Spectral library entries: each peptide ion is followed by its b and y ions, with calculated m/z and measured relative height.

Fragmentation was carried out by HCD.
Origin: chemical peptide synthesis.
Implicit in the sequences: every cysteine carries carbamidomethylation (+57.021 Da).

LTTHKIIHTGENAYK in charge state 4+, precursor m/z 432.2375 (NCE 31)
	538.286 1.00 <y14+++>
	147.113 0.64 <y1+>
	470.921 0.40 <y12+++>
	681.320 0.34 <y6+>
	782.368 0.33 <y7+>
	504.604 0.30 <y13+++>
	637.349 0.28 <y11++>
	310.176 0.27 <y2+>
	705.878 0.22 <y12++>
	460.217 0.18 <y8++>
	673.365 0.17 <b12++>
	495.256 0.14 <y4+>
	573.301 0.11 <y10++>
	624.299 0.11 <y5+>
	581.341 0.09 <b5+>
	215.139 0.09 <b2+>
	919.427 0.08 <y8+>
	527.279 0.08 <b14+++>
	411.231 0.08 <b11+++>
	381.213 0.07 <y3+>
	616.343 0.07 <b11++>
	368.217 0.06 <b10+++>
	516.759 0.06 <y9++>
	1032.511 0.05 <y9+>
	391.688 0.04 <y7++>
	449.246 0.04 <b12+++>
	453.246 0.04 <b4+>

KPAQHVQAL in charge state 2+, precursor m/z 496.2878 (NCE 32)
	395.222 1.00 <b7++>
	661.378 0.59 <b6+>
	562.310 0.49 <b5+>
	430.741 0.36 <b8++>
	863.473 0.33 <y8+>
	132.102 0.22 <y1+>
	331.193 0.20 <b6++>
	331.198 0.20 <y3+>
	203.139 0.20 <y2+>
	281.658 0.16 <b5++>
	567.325 0.12 <y5+>
	789.437 0.12 <b7+>
	432.240 0.09 <y8++>
	766.421 0.08 <y7+>
	226.155 0.06 <b2+>
	425.251 0.04 <b4+>
	860.474 0.04 <b8+>
	297.192 0.02 <b3+>
	695.383 0.02 <y6+>
	430.266 0.01 <y4+>

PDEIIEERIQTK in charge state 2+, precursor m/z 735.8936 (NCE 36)
	342.130 1.00 <b3+>
	1016.573 0.84 <y8+>
	213.087 0.70 <b2+>
	903.489 0.53 <y7+>
	774.447 0.31 <y6+>
	455.214 0.27 <b4+>
	1129.658 0.22 <y9+>
	645.404 0.17 <y5+>
	147.113 0.17 <y1+>
	1373.727 0.09 <y11+>
	1258.700 0.07 <y10+>
	982.484 0.06 <b8+>
	248.160 0.05 <y2+>

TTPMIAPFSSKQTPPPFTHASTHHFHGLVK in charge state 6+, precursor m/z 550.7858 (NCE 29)
	637.332 1.00 <y17+++>
	604.981 0.77 <y16+++>
	858.442 0.52 <y15++>
	544.280 0.50 <b5+>
	572.630 0.43 <y15+++>
	203.103 0.41 <b2+>
	906.968 0.38 <y16++>
	431.196 0.33 <b4+>
	419.240 0.32 <y7++>
	859.438 0.27 <b8+>
	617.328 0.26 <y11++>
	147.113 0.24 <y1+>
	955.495 0.23 <y17++>
	736.381 0.23 <y13++>
	700.414 0.16 <y6+>
	685.857 0.15 <y12++>
	814.421 0.15 <y22+++>
	671.015 0.12 <y18+++>
	615.317 0.12 <b6+>
	457.574 0.11 <y12+++>
	785.410 0.10 <y21+++>
	809.916 0.10 <y14++>
	863.443 0.09 <y23+++>
	581.809 0.09 <y10++>
	246.181 0.08 <y2+>
	491.257 0.08 <y13+++>
	416.287 0.07 <y4+>
	837.473 0.06 <y7+>
	540.279 0.06 <y14+++>
	919.473 0.05 <y25+++>
	756.399 0.05 <y20+++>
	487.770 0.05 <y8++>
	1163.580 0.04 <b22++>
	581.302 0.04 <b11++>
	350.711 0.04 <y6++>
	300.155 0.03 <b3+>

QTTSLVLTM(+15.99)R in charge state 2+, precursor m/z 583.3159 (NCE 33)
	536.286 1.00 <y4+>
	635.354 0.99 <y5+>
	936.518 0.61 <y8+>
	835.471 0.47 <y7+>
	175.119 0.41 <y1+>
	423.202 0.40 <y3+>
	748.439 0.35 <y6+>
	230.114 0.22 <b2+>
	1037.566 0.10 <y9+>
	322.154 0.08 <y2+>
	331.161 0.05 <b3+>

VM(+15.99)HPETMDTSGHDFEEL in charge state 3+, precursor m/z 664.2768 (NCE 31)
	132.102 1.00 <y1+>
	384.170 0.50 <b3+>
	727.787 0.40 <b13++>
	865.843 0.38 <b15++>
	930.364 0.24 <b16++>
	711.313 0.19 <b6+>
	801.322 0.18 <b14++>
	957.380 0.11 <b8+>
	247.111 0.11 <b2+>
	670.274 0.09 <b12++>
	610.265 0.08 <b5+>
	261.145 0.06 <y2+>
	842.354 0.06 <b7+>
	479.194 0.05 <b8++>
	305.636 0.04 <b5++>
	356.160 0.04 <b6++>
	933.395 0.04 <y8+>
	1202.482 0.03 <b11+>
	1034.443 0.03 <y9+>